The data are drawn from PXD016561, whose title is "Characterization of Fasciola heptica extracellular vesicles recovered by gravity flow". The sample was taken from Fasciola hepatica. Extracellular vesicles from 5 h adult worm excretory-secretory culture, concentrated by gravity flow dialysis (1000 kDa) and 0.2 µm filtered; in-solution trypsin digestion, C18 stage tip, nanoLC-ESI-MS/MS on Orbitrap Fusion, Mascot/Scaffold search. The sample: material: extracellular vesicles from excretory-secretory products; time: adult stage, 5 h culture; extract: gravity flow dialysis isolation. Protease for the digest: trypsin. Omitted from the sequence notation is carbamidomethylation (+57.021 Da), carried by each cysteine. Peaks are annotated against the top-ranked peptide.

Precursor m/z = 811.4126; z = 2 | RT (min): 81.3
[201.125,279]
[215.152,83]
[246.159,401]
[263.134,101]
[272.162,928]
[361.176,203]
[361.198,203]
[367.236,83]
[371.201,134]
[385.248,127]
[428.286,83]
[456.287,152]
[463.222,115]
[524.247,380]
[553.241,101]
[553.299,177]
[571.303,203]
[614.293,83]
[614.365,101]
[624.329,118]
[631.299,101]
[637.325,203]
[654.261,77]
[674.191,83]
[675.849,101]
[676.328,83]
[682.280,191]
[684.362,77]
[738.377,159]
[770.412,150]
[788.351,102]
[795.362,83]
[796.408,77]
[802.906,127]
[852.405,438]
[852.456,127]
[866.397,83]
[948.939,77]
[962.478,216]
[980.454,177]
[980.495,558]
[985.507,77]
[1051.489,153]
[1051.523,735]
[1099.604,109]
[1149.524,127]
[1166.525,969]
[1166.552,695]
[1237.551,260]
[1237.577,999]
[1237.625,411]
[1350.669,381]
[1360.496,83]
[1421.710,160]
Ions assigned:
- 246.159: y2 +AR
- 361.176: y3 +D
- 524.247: y4 +Y
- 637.325: y5 +I
- 738.377: y6 +T
- 852.405: y7 +N
- 980.495: y8 +Q
- 1051.523: y9 +A
- 1166.552: y10 +D
- 1237.577: y11 +A
- 1350.669: y12 +L
- 675.849: y12²⁺
- 1421.710: y13 +A
- 201.125: b2 +SL
- 272.162: b3 +A
- 385.248: b4 +L
- 456.287: b5 +A
- 571.303: b6 +D
- 770.412: b8 +AQ
- 985.507: b10 +NT
- 962.478: y8-H2O
- 1149.524: y10-NH3
- 367.236: b4-H2O
- 553.299: b6-H2O
- 624.329: b7-H2O
- 428.286: a5
- 802.906: p-NH3²⁺
- 463.222: internal IYDA
Leading candidate: SLALADAQNTIYDAR, probability 99%
Mods: none | Elemental formula: C69H112N20O25 | Calculated monoisotopic mass: 1620.8107 Da | Error: -0.1 ppm | Matched intensity: 67% | Cleavages seen: 12 of 14 | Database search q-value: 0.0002 | Protein match: Heat shock protein kDa (D915_009023, A0A2H1BWW3) | Taxon: Fasciola hepatica | Measured neutral mass: 1620.811 Da | Order taken from the database: S1-L2, A14-R15